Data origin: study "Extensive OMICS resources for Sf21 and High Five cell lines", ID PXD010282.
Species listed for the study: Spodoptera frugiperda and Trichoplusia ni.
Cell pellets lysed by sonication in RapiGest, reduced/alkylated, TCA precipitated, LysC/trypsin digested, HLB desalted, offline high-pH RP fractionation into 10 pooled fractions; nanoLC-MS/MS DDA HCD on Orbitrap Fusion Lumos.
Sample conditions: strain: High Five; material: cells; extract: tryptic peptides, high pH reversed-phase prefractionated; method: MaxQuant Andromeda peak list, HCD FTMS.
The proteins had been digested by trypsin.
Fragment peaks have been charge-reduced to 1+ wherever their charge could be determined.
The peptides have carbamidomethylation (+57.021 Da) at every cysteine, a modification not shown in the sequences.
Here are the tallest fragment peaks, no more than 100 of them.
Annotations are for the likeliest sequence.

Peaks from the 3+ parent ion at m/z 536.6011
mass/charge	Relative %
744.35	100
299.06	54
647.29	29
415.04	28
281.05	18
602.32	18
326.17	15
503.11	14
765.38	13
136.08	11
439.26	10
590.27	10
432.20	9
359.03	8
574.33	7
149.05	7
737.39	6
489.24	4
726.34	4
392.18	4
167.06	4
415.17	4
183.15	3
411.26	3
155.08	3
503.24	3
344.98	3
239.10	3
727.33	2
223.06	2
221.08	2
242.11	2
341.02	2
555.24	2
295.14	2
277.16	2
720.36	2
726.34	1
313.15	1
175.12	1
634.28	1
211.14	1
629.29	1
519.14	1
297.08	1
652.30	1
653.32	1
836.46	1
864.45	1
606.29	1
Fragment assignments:
y1 +R	175.12
y3 +PC	432.20
y4 +A	503.24
y5 +S	590.27
y6 +G	647.29
y7 +P	744.35
b2 +PI	211.14
b3 +D	326.17
b4 +L	439.26
b5 +Y	602.32
b6 +Y	765.38
b7 +V	864.45
y3-NH3	415.17
y6-H2O	629.29
y7-H2O	726.34
y7-NH3	727.33
a2	183.15
a4	411.26
a5	574.33
a6	737.39
a7	836.46
int. PG	155.08
int. PGS	242.11
int. LY	277.16
int. PGSA	313.15
int. DLY	392.18
int. DLYY	555.24
immonium Y	136.08
Interpretation: PIDLYYVPGSAPCR
Confidence: confident, 99%
Chemical formula: C73H110N18O21S; Calculated mass: 1606.7814 Da; Explained intensity: 63%; Backbone bonds with an ion: 11 of 13; Order not shown by the fragments: P1-I2, P12-C13